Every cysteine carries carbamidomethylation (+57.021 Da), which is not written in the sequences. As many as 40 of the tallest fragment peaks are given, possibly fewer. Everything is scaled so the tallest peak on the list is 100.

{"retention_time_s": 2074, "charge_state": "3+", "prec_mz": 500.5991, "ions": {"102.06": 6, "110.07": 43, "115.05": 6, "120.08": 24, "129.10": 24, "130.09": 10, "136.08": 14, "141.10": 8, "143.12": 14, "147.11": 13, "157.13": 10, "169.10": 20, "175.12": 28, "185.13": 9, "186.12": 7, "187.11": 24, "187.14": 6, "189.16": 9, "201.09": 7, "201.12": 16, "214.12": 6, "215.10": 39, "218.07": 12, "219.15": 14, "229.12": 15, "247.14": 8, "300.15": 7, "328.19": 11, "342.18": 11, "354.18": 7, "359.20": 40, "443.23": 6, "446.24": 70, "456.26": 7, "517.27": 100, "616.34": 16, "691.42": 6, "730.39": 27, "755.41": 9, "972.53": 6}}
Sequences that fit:
* VDLAEK[GG]NVASPSR [99%]
Chemical formula: C62H106N20O23; Calculated mass: 1498.7740 Da; Error: +1.0 ppm; Share of listed intensity explained: 66%; Bonds covered: 9 of 12; Species: Homo sapiens; Observed mass: 1498.775 Da; Residues the ladder does not order: V1-D2, A4-E5, P11-S12
Identified fragments: 517.27 [y5+]; 446.24 [y4+]; 359.20 [y3+]; 215.10 [b2+]; 175.12 [y1+]; 730.39 [y7+]; 187.11 [a2+]; 616.34 [y6+]; 201.12 [DL-CO internal]; 229.12 [DL internal]; 342.18 [y3-NH3+]; 328.19 [b3+]; 157.13 [LA-CO internal]; 185.13 [LA internal]; 186.12 [NV-CO internal]; 201.09 [AE internal]; 456.26 [K[GG]NV internal]; 300.15 [DLA internal]; 972.53 [y8+]; 214.12 [NV internal]; 102.06 [immonium E]; 443.23 [AEK[GG] internal]

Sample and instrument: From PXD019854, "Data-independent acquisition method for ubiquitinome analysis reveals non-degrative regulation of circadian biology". This one is from Homo sapiens. Sample details: strain: U2OS; material: cells; treatment: MG132 (proteasome inhibitor); dose: 10 µM; time: 4 h; medium: DMEM with 10% fetal bovine serum; extract: diGly (K-ε-GG) antibody enrichment; fraction: pool P2. Proteins were cut into peptides with trypsin. Recorded with HCD fragmentation (instrument: Q Exactive).